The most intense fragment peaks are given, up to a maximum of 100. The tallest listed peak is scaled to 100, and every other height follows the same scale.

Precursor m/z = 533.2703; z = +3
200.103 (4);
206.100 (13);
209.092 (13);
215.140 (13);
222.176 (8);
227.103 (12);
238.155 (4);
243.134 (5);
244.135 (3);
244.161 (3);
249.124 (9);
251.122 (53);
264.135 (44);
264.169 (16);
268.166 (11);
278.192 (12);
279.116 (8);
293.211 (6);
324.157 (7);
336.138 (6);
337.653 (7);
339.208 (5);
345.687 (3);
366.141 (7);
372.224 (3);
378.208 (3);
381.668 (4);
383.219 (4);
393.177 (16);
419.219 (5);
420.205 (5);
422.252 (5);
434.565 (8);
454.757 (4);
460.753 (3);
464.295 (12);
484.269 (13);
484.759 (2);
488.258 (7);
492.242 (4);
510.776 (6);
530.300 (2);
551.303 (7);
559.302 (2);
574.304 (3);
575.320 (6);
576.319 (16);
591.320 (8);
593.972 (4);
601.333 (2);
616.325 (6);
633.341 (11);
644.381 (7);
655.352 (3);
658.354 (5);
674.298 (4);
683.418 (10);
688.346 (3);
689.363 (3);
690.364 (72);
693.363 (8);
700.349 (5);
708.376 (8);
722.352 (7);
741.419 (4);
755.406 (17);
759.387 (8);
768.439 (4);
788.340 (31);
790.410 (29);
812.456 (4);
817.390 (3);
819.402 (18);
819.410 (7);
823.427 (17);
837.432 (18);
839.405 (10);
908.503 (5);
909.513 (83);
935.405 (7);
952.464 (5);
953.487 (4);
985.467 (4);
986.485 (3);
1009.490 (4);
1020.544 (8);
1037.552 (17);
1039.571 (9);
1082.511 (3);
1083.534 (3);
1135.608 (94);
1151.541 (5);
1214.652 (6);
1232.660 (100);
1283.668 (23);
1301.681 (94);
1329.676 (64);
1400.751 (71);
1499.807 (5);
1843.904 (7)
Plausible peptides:
1) VVS[Phospho]PPEPEK[Label:2H(4)]EEAAK[Label:2H(4)]	0.99
Modified residues: phosphorylation on S3, a SILAC label on K9 and a SILAC label on K14; Elemental formula: C66H101[2H]8N16O27P; Calculated monoisotopic mass: 1596.7888 Da; Precursor error: +0.2 ppm; Explained intensity: 39%; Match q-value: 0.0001; Source protein: Cell cycle and apoptosis regulator protein 2 (CCAR2, Q8N163); Neutral mass: 1596.789 Da; Stretches of unproven order: V1-S3, P5-E6, A13-K14
Assignments:
ion	m/z
y2	222.176
b3-H3PO4	268.166
y3	293.211
int PPE	324.157
b3	366.141
y4	422.252
y9-H2O++	510.776
y5	551.303
y10-H2O++	559.302
b6-H3PO4	591.320
y6	683.418
int PEK[Label:2H(4)]EEA	688.346
y7	812.456
y8	909.513
y9-H2O	1020.544
y10	1135.608
y11-H2O	1214.652
y11	1232.660
y12-H3PO4	1301.681
y13-H3PO4	1400.751

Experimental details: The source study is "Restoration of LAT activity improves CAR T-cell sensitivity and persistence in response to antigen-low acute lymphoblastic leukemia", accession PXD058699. This one is from Homo sapiens. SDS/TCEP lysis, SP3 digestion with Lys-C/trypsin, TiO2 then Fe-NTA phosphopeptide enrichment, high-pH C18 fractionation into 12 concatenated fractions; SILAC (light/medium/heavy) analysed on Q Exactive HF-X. Proteins were digested with trypsin. The experiment used Q Exactive HF-X as its mass spectrometer. Peaks come from MaxQuant's processed lists, in which most multiply charged fragments are given as 1+.